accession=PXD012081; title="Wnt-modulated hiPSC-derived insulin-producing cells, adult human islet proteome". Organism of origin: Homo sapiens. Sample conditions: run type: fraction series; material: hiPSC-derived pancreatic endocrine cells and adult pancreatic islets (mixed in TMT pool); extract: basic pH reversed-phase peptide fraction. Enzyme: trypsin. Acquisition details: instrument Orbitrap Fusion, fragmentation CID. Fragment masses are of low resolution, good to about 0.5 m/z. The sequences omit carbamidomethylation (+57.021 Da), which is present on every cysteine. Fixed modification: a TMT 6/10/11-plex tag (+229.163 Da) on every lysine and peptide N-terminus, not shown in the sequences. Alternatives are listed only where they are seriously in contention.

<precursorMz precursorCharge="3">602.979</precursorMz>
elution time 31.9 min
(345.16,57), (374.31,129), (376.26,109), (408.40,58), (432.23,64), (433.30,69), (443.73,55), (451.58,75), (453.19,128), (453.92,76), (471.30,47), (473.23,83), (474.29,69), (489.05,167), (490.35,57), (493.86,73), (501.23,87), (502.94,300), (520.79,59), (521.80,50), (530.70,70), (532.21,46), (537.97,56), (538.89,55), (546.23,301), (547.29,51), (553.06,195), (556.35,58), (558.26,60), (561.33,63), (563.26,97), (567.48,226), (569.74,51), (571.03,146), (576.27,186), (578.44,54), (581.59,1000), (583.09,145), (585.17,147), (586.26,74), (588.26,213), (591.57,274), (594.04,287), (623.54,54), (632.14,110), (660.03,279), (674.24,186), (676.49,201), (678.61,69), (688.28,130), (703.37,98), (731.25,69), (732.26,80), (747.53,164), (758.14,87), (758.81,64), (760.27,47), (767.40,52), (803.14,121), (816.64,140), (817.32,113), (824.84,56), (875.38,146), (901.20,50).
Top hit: M[Oxidation]SVLAQEEQGGSAVR
Conf.: confident
Mods: oxidation on M1; Molecular formula: C71[13C]4H128N21[15N]O27S; Calculated monoisotopic mass: 1805.9145 Da; Cleavages seen: 10 of 14; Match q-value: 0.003; Protein: Negative elongation factor C/D (NELFCD, Q8IXH7); Protein positions: 245-259; Taxon: Homo sapiens; Termini: one end was not made by the enzyme
Interpreted peaks: 345.16 (y3), 432.23 (y4), 489.05 (y5), 502.94 (b7^2), 530.70 (y10^2), 546.23 (y6), 547.29 (y6 iso1), 563.26 (b3), 567.48 (b8^2), 660.03 (b10^2), 674.24 (y7), 676.49 (b4), 688.28 (b11^2), 803.14 (y8), 875.38 (b6)